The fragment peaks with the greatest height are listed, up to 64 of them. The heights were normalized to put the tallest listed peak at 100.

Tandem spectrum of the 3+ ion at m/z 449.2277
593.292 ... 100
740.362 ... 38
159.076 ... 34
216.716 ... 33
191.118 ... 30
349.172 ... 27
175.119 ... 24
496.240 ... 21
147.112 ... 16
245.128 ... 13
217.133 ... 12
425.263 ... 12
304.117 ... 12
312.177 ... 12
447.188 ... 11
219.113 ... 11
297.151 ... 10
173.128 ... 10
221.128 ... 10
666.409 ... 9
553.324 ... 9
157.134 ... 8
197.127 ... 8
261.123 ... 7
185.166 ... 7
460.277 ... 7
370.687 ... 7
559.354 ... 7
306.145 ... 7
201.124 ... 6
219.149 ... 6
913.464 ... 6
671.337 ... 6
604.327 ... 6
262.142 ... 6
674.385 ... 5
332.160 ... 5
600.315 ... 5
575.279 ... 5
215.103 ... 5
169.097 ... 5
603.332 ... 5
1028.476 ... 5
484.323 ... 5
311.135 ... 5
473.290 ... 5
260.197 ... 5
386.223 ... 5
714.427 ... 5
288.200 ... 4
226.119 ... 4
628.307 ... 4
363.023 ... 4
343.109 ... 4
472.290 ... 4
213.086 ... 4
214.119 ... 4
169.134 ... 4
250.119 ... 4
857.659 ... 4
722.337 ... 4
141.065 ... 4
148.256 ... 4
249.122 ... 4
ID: AFVDSC(cam)LQLHR
ID confidence: very strong, 99%
Theoretical neutral mass: 1344.6609 Da
Error: +0.3 ppm
Intensity explained: 17%
Backbone bonds with an ion: 8 of 10
Protein match: Long-chain specific acyl-CoA dehydrogenase, mitochondrial (ACADL, A0AAA9U0U6)
Position in protein: 349-359
Organism: Bos taurus
Precursor neutral mass: 1344.661 Da
Stretches of unproven order: A1-F2, S5-C6
Peak labels: 175.119 -> y1, 191.118 -> a2, 219.113 -> b2, 312.177 -> y2, 425.263 -> y3, 553.324 -> y4, 666.409 -> y5, 913.464 -> y7, 1028.476 -> y8
Probable second peptide in the scan: SAFPFSDK (2+), giving 147.112 -> y1, 159.076 -> b2, 262.142 -> y2, 306.145 -> b3, 349.172 -> y3, 496.240 -> y4, 593.292 -> y5, 740.362 -> y6

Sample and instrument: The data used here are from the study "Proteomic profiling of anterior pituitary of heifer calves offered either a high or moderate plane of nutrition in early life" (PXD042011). Species of origin: Bos taurus. Conditions of this sample: material: anterior pituitary; time: 21 weeks of age. Enzyme used for proteolysis: trypsin. Mass spectrometer: Q Exactive HF. Fragmentation method: HCD.